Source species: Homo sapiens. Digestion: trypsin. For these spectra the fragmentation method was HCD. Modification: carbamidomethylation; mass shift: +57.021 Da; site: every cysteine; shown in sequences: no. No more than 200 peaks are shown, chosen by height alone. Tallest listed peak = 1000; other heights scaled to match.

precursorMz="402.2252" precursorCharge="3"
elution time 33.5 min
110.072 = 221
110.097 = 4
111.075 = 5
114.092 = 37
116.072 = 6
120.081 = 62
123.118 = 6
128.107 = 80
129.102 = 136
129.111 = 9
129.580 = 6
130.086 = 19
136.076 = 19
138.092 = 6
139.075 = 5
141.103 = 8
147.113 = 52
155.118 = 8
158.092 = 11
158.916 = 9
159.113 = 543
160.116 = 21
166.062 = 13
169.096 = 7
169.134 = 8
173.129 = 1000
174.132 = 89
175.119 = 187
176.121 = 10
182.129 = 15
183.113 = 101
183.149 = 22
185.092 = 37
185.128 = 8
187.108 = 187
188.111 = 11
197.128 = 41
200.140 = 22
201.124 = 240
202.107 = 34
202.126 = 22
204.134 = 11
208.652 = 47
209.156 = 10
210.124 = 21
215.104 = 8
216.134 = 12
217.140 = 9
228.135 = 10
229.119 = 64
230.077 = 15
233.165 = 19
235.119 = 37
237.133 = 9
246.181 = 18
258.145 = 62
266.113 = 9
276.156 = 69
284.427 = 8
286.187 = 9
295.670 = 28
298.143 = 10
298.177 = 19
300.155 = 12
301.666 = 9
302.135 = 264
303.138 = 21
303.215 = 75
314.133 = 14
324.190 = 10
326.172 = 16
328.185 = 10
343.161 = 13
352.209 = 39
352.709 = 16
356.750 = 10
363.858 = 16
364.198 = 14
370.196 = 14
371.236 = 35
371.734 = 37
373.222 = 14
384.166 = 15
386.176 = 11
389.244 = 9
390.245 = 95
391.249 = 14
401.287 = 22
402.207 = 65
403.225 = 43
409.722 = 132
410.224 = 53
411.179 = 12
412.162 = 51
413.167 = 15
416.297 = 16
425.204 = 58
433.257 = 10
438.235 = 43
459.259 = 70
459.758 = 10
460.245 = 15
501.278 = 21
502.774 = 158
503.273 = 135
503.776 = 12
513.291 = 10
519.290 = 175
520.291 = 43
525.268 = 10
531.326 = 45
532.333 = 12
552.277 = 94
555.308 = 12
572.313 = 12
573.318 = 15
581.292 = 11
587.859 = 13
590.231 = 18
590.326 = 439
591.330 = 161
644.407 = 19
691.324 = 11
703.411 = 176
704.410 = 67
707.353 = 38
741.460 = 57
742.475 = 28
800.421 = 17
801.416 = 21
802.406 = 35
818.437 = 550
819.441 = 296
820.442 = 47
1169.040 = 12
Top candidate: SISVDLAESKR (firm)
Formula: C50H89N15O19
Theoretical neutral mass: 1203.6459 Da
Bonds covered: 9 of 10
From protein: Kinetochore-associated protein DSN1 homolog (DSN1, Q9H410)
Organism: Homo sapiens
Residues whose order the peaks leave open: S1-I2
Matched peaks: 158.09 is y1-NH3+ | 159.11 is internal SV-CO | 160.12 is internal SV-CO isotope | 169.10 is internal SV-H2O | 173.13 is a2+ | 174.13 is a2+ isotope | 175.12 is y1+ | 176.12 is y1+ isotope | 183.11 is b2-H2O+ | 185.13 is internal LA | 187.11 is internal SV | 188.11 is internal SV isotope | 201.12 is b2+ | 202.13 is b2+ isotope | 215.10 is internal VD | 216.13 is internal SK | 229.12 is internal DL | 286.19 is y2-NH3+ | 295.67 is y5++ | 300.16 is internal DLA | 302.14 is internal SVD | 303.14 is internal SVD isotope | 303.22 is y2+ | 328.19 is internal VDL | 352.21 is y6++ | 352.71 is y6++ isotope | 373.22 is y3-NH3+ | 390.25 is y3+ | 391.25 is y3+ isotope | 409.72 is y7++ | 410.22 is y7++ isotope | 459.26 is y8++ | 459.76 is y8++ isotope | 501.28 is y4-H2O+ | 502.77 is y9++ | 503.27 is y9++ isotope | 503.78 is y9++ 2nd isotope | 519.29 is y4+ | 520.29 is y4+ isotope | 572.31 is y5-H2O+ | 590.33 is y5+ | 591.33 is y5+ isotope | 703.41 is y6+ | 704.41 is y6+ isotope | 800.42 is y7-H2O+ | 801.42 is y7-NH3+ | 818.44 is y7+ | 819.44 is y7+ isotope | 820.44 is y7+ 2nd isotope